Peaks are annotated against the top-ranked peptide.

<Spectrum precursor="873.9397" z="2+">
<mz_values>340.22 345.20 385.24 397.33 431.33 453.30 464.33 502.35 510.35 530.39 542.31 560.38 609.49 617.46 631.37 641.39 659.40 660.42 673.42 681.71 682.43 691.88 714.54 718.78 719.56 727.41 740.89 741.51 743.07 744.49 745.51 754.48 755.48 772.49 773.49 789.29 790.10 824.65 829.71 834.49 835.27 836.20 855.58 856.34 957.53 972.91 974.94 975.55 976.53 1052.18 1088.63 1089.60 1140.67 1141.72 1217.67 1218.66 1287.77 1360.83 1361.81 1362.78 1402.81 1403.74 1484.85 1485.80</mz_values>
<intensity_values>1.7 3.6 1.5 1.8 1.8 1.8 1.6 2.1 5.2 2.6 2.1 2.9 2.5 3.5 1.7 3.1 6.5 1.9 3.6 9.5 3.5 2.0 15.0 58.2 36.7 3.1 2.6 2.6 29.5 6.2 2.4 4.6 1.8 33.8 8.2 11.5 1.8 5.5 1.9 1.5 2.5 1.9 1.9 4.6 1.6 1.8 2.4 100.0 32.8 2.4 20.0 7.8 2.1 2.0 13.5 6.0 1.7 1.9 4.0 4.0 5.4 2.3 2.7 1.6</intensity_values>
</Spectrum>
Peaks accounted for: {"345.20": "y3 +PTK", "560.38": "y5 +SQ", "617.46": "y6 +G", "975.55": "y9 +PC[Carbamidomethyl]T", "1088.63": "y10 +I", "1217.67": "y11 +E", "609.49": "y11^2+", "714.54": "y13^2+ +PI", "1484.85": "y14 +G", "743.07": "y14^2+", "824.65": "y15^2+ +Y", "530.39": "b5", "659.40": "b6 +E", "772.49": "b7 +I", "1402.81": "b13", "542.31": "y5-H2O", "957.53": "y9-H2O", "641.39": "b6-H2O", "754.48": "b7-H2O", "502.35": "a5", "744.49": "a7", "660.42": "b6 isotope", "755.48": "b7-H2O isotope", "773.49": "b7 isotope", "976.53": "y9 isotope", "1089.60": "y10 isotope", "1218.66": "y11 isotope", "1403.74": "b13 isotope", "1485.80": "y14 isotope"}
Suggested sequence: VYGPIEIPC[Carbamidomethyl]TGSQPTK
Match confidence: very strong
Alternatives: none
Theoretical neutral mass: 1745.8658 Da; Mass error: -0.6 ppm; Matched intensity: 63%; Backbone bonds with an ion: 9 of 15; Source protein: Peptidase M11 gametolysin domain-containing protein (CHLRE_06g278165v5, A0A2K3DP12); Position in protein: 305-320; Precursor neutral mass: 1745.865 Da; Stretches of unproven order: P4-I5, P8-T10, S12-Q13, P14-K16

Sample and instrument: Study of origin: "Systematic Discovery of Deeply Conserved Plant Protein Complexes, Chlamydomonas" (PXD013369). The sample was prepared from Chlamydomonas reinhardtii. The sample: run type: fraction series; strain: UTEX 2337 (cell wall-less); material: whole cells; extract: nuclear extract (CelLytic PN kit); method: size exclusion fractionation (BioSep-SEC-s4000), Orbitrap Fusion; fraction: 27. Digestion enzyme: trypsin. Expect fragment mass errors of up to 0.5 m/z.